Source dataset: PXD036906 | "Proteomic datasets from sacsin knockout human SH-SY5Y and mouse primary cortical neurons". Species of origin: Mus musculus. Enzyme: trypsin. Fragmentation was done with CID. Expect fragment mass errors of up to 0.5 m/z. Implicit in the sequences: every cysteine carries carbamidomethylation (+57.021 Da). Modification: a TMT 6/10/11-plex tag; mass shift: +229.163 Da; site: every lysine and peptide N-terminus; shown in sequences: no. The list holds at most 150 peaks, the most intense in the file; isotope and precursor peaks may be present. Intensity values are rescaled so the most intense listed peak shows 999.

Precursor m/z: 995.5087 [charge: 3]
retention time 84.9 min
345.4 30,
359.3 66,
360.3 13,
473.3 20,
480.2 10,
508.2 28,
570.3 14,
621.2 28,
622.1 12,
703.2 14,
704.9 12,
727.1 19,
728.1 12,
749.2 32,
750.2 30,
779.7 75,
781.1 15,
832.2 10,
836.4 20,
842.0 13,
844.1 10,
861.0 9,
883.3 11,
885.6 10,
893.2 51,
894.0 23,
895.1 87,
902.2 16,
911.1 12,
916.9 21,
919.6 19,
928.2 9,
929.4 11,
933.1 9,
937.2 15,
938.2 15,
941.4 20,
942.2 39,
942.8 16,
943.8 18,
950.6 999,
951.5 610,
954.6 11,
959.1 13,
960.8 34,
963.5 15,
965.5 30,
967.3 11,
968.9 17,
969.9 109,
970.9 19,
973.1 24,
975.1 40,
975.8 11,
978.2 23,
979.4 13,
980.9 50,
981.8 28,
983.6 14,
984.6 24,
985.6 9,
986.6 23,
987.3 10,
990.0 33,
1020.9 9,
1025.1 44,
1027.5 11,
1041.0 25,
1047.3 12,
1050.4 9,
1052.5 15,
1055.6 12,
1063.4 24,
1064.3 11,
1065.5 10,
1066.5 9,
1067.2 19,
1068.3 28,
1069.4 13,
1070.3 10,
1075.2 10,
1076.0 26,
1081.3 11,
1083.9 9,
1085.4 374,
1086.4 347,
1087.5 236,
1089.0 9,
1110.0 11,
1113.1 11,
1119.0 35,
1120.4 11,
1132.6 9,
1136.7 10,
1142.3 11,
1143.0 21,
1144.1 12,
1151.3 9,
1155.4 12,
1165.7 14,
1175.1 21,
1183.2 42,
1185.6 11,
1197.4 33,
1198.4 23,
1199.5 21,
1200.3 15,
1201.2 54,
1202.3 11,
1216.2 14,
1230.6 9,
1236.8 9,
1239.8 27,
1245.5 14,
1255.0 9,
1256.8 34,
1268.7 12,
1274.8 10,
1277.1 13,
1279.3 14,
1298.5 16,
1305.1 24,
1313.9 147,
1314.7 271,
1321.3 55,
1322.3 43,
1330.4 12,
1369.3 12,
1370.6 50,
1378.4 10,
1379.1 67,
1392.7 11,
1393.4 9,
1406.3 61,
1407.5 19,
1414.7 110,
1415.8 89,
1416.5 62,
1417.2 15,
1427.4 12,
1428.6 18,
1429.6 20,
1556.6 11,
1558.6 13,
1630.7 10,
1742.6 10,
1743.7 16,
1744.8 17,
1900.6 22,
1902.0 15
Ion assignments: 345.4 (b1), 359.3 (y3), 360.3 (y3 isotope), 508.2 (b2), 621.2 (b3), 622.1 (b3 isotope), 779.7 (y11^2+), 836.4 (b5), 893.2 (b11^2+), 950.6 (b12^2+), 1085.4 (y9), 1143.0 (b15^2+), 1197.4 (b8), 1198.4 (b8 isotope), 1313.9 (b18^2+)
Matches:
1. DYIQSTMETEKDPQCLLDLAR	confident, 99%
Formula: C122[13C]8H212N30[15N]2O43S2 | Calculated mass: 2983.5037 Da | Intensity explained: 31% | Cleavages seen: 10 of 20 | Observed mass: 2983.504 Da